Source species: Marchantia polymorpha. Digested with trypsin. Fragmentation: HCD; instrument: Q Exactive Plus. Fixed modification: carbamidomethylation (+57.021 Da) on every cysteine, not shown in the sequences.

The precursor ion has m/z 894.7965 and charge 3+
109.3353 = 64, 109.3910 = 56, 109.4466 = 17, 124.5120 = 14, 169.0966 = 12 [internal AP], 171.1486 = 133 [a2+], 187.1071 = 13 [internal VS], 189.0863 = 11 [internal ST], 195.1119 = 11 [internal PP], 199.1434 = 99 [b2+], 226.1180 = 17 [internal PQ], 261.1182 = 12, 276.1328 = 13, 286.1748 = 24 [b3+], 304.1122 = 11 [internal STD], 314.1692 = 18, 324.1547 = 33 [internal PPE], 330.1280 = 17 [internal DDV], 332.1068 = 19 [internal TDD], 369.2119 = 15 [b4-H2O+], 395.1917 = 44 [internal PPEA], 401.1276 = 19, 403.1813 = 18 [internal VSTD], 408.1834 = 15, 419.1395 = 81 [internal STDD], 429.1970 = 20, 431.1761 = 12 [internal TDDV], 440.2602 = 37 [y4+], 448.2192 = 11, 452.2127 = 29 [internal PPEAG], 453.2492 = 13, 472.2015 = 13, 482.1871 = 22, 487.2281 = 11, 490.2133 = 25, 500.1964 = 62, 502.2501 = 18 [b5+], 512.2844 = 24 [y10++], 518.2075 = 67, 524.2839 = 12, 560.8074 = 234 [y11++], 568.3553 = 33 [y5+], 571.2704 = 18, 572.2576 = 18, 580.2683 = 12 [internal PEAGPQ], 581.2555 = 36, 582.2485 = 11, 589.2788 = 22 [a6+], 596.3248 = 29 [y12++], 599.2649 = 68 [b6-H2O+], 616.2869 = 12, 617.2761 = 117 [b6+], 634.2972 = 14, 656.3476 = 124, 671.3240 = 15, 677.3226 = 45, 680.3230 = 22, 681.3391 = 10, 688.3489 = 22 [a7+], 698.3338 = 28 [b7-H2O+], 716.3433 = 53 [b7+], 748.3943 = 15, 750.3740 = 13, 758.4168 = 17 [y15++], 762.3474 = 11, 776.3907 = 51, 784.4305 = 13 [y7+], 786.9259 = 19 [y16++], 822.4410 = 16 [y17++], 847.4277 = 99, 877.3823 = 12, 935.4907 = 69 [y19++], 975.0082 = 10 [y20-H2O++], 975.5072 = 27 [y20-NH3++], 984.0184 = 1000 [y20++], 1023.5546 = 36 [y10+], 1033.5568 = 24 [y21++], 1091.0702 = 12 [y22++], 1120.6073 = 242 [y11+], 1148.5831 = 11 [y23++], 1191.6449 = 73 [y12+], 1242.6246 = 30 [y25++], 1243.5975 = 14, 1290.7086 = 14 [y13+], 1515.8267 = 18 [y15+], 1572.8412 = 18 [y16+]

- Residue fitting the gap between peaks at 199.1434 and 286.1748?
  Difference 87.0314, in line with serine (S) (residue mass 87.0320).

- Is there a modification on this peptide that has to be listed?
  Negative.

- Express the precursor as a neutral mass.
  Computed: 2681.368 Da. Method: (m/z − 1.00728) × 3.

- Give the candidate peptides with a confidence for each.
  VVSTDDVPPEAGPQVAPPAASEKPAPR
Confidence in the match: 0.99

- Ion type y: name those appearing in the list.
  y4, y5, y7, y10, y11, y12, y13, y15, y16, y17, y19, y20, y21, y22, y23 and y25.

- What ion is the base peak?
  The signal at m/z 984.0184 corresponds to y20++, namely the last 20 residues (PPEAGPQVAPPAASEKPAPR), charge 2+.

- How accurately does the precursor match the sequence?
  The mass error is +0.6 ppm, as the calculated m/z is 894.7960.